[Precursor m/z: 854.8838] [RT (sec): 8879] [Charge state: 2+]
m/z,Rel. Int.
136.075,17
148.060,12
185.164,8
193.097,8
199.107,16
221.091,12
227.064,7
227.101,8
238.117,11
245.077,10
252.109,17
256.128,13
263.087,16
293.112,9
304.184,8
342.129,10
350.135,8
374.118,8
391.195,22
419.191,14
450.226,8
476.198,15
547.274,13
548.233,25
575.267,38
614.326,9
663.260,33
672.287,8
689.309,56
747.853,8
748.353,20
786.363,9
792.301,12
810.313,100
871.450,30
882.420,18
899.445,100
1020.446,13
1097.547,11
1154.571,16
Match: HNSHVNPLPTGYEDE [99%]
Modified residues: none
Error: +2.4 ppm
Share of listed intensity explained: 87%
Bonds covered: 10 of 14
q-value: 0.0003
Observed mass: 1707.753 Da
Residues the ladder does not order: H1-N2, S3-H4, P9-T10, Y12-E13
Peak assignments: 136.075 -> imm Y | 148.060 -> y1 | 193.097 -> internal GY-CO | 199.107 -> internal PT | 221.091 -> internal GY | 238.117 -> internal PTG-H2O | 245.077 -> y2-H2O | 252.109 -> b2 | 256.128 -> internal PTG | 263.087 -> y2 | 293.112 -> internal YE | 350.135 -> internal GYE | 374.118 -> y3-H2O | 419.191 -> internal PTGY | 450.226 -> b8^2 | 476.198 -> b4 | 547.274 -> a5 | 548.233 -> internal PTGYE | 575.267 -> b5 | 663.260 -> internal PTGYED | 672.287 -> b6-NH3 | 689.309 -> b6 | 786.363 -> b7 | 792.301 -> y7-H2O | 810.313 -> y7 | 871.450 -> a8 | 882.420 -> b8-NH3 | 899.445 -> b8 | 1020.446 -> y9 | 1097.547 -> b10 | 1154.571 -> b11

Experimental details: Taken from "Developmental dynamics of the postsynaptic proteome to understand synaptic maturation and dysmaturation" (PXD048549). The study covers Callithrix jacchus and Mus musculus. The peptides come from proteins digested with trypsin. MS instrument: Q Exactive HF-X | fragmentation: HCD.